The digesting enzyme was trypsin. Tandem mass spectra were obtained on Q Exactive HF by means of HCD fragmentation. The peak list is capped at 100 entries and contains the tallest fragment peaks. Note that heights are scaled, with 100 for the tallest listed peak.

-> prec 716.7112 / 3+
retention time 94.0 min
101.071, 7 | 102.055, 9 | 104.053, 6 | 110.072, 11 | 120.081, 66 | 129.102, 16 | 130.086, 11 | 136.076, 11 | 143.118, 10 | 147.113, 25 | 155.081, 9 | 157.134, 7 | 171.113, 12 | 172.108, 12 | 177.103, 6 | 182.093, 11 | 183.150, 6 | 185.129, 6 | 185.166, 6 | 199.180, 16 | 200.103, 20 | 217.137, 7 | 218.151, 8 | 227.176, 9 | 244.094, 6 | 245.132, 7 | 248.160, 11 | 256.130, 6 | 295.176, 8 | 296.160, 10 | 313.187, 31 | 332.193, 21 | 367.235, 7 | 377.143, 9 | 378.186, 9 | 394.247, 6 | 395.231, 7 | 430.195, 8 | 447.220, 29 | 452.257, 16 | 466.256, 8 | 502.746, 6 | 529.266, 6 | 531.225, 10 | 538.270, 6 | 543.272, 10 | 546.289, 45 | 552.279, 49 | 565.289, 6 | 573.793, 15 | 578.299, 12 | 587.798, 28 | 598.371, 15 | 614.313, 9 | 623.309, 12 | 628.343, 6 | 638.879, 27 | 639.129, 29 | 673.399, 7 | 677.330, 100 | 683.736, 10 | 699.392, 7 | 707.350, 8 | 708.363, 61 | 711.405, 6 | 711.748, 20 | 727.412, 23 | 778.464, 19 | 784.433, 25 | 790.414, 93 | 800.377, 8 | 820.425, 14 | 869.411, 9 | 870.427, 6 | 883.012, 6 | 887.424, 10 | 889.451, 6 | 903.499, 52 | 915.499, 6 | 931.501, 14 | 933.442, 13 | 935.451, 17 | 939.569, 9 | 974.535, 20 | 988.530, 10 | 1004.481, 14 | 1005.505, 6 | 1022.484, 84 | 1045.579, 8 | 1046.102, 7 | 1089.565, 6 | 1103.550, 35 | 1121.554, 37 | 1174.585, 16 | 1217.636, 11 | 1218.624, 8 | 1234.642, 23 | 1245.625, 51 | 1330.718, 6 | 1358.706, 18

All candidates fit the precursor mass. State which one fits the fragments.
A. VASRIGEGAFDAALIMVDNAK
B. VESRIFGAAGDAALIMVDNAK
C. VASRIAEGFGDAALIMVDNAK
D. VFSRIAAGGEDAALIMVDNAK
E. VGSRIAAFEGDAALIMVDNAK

C, sequence VASRIAEGFGDAALIMVDNAK.

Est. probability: 99%
Peaks accounted for:
| m/z | ion |
|---|---|
| 147.113 | y1 |
| 218.151 | y2 |
| 332.193 | y3 |
| 447.220 | y4 |
| 546.289 | y5 |
| 677.330 | y6 |
| 790.414 | y7 |
| 903.499 | y8 |
| 452.257 | y8(2+) |
| 974.535 | y9 |
| 1045.579 | y10 |
| 171.113 | b2 |
| 598.371 | b6 |
| 727.412 | b7 |
| 784.433 | b8 |
| 931.501 | b9 |
| 466.256 | b9(2+) |
| 988.530 | b10 |
| 1103.550 | b11 |
| 552.279 | b11(2+) |
| 1174.585 | b12 |
| 587.798 | b12(2+) |
| 1245.625 | b13 |
| 1358.706 | b14 |
| 129.102 | y1-H2O |
| 130.086 | y1-NH3 |
| 430.195 | y4-NH3 |
| 529.266 | y5-NH3 |
| 543.272 | b11-H2O(2+) |
| 614.313 | b13-H2O(2+) |
| 143.118 | a2 |
| 1217.636 | a13 |
| 1330.718 | a14 |
| 157.134 | internal-IA-CO |
| 185.129 | internal-IA |
| 199.180 | internal-LI-CO |
| 217.137 | internal-IM-CO |
| 227.176 | internal-LI |
| 244.094 | internal-GDA |
| 245.132 | internal-IM |
| 377.143 | internal-GFGD |
| 102.055 | E immonium |
| 104.053 | M immonium |
| 120.081 | F immonium |